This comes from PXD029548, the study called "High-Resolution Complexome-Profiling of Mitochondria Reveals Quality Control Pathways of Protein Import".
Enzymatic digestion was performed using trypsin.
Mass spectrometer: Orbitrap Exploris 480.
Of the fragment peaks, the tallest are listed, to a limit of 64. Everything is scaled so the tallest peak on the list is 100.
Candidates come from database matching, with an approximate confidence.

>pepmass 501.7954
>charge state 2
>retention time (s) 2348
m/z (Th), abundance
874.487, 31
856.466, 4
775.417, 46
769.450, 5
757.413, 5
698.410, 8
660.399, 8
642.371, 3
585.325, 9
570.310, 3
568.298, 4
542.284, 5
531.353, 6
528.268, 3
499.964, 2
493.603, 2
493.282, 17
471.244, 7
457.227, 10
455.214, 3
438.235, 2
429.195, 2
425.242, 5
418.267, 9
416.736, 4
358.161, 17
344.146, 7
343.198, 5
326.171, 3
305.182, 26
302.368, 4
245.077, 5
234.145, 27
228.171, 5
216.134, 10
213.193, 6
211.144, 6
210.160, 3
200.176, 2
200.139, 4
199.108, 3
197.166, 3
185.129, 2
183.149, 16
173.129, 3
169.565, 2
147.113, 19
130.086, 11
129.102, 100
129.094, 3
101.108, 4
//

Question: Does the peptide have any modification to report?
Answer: Negative.

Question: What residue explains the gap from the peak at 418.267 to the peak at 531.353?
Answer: Gap: 113.086 | Match: leucine or isoleucine (L/I) | Residue mass: 113.084

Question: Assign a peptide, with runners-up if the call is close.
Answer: KVDELIASK [near certain]

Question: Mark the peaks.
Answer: 101.108 a(1); 129.102 y(1)-H2O; 130.086 y(1)-NH3; 147.113 y(1); 185.129 internal-IA; 200.176 a(2); 210.160 b(2)-H2O; 211.144 b(2)-NH3; 216.134 y(2)-H2O; 228.171 b(2); 234.145 y(2); 245.077 internal-DE; 305.182 y(3); 326.171 b(3)-NH3; 343.198 b(3); 344.146 internal-VDE; 358.161 internal-DEL; 418.267 y(4); 455.214 b(4)-NH3; 457.227 internal-VDEL; 471.244 internal-DELI; 493.282 p-NH3^2; 531.353 y(5); 568.298 b(5)-NH3; 585.325 b(5); 660.399 y(6); 698.410 b(6); 757.413 y(7)-H2O; 769.450 b(7); 775.417 y(7); 856.466 b(8); 874.487 y(8)

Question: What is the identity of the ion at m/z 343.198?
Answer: m/z 343.198 is labelled b(3), which refers to the first 3 residues (KVD), charge 1+.

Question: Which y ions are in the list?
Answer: y1, y2, y3, y4, y5, y6, y7 and y8.

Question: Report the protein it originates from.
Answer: Large ribosomal subunit protein mL59 (MRPL25, P23369), residues 128 to 136.